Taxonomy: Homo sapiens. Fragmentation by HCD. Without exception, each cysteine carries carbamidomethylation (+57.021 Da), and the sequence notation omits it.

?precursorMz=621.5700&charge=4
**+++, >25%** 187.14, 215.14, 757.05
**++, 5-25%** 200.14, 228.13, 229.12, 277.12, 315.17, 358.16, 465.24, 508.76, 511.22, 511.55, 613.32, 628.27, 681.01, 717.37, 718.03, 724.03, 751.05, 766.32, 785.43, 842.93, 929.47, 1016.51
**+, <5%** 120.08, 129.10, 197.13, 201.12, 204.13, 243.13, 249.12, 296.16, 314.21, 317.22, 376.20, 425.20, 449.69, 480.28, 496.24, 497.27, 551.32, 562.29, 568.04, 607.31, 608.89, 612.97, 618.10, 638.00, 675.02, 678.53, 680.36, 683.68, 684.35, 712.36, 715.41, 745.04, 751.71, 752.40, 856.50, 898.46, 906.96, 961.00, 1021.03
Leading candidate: TIVEEVQDGKVISSREQVHQTT [90%]
Chemical formula: C104H175N31O39; Error: -6.2 ppm; Explained intensity: 59%; From protein: Keratin, type I cytoskeletal 17 (KRT17, Q04695); Protein positions: 410-431; Organism: Homo sapiens
Interpreted peaks: 842.93: y15²⁺; 562.29: y15³⁺; 906.96: y16²⁺; 638.00: y17³⁺; 1021.03: y18²⁺; 681.01: y18³⁺; 724.03: y19³⁺; 757.05: y20³⁺; 568.04: y20⁴⁺; 215.14: b2; 314.21: b3; 684.35: y12-NH3²⁺; 898.46: y16-NH3²⁺; 197.13: b2-H2O; 187.14: a2; 200.14: internal VQ-CO; 201.12: internal IS; 228.13: internal VQ; 229.12: internal VE; 358.16: internal VEE